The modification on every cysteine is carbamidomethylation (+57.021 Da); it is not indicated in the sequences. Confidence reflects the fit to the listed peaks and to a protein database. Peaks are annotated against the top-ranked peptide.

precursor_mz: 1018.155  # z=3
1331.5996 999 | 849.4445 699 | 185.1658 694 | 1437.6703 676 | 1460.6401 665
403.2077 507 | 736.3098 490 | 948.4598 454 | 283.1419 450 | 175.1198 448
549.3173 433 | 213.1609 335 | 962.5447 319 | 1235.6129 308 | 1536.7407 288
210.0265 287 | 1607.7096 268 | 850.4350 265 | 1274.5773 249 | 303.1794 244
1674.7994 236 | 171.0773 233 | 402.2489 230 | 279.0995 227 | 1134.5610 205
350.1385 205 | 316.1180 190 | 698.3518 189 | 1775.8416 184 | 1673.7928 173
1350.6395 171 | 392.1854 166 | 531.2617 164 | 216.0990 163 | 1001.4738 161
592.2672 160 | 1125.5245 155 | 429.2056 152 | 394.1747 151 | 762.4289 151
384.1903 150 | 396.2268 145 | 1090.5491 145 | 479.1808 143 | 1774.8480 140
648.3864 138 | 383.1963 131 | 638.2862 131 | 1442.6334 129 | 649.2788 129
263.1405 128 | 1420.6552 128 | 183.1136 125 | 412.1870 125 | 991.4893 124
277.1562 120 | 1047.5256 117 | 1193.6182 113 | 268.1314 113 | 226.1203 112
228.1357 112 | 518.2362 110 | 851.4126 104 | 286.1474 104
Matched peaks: 175.1198 (y1), 185.1658 (a2), 213.1609 (b2), 316.1180 (internal DAE), 350.1385 (internal YDA), 392.1854 (internal LYD), 403.2077 (y3), 479.1808 (internal YDAE), 518.2362 (y4), 649.2788 (y5), 736.3098 (y6), 948.4598 (y8), 1047.5256 (y9), 1134.5610 (y10), 1235.6129 (y11), 1350.6395 (y12), 1420.6552 (y25++), 1437.6703 (y13), 1536.7407 (y14), 1673.7928 (y15), 1674.7994 (y15 13C), 1774.8480 (y16), 1775.8416 (y16 13C)
Match: VLYDAELSQMQTHVSDTSVVLSMDNNR
Reliability: 99%
Modified residues: none | Molecular formula: C127H206N36O47S2 | Cleavages seen: 15 of 26 | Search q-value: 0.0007 | Protein's organism: Homo sapiens | Precursor neutral mass: 3051.443 Da

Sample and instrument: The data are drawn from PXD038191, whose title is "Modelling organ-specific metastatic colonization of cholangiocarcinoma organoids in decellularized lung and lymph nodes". Sample: Homo sapiens. Conditions of this sample: material: decellularized lung tissue. The sample was digested using trypsin. Fragment spectra were generated by HCD and measured on Orbitrap Fusion Lumos.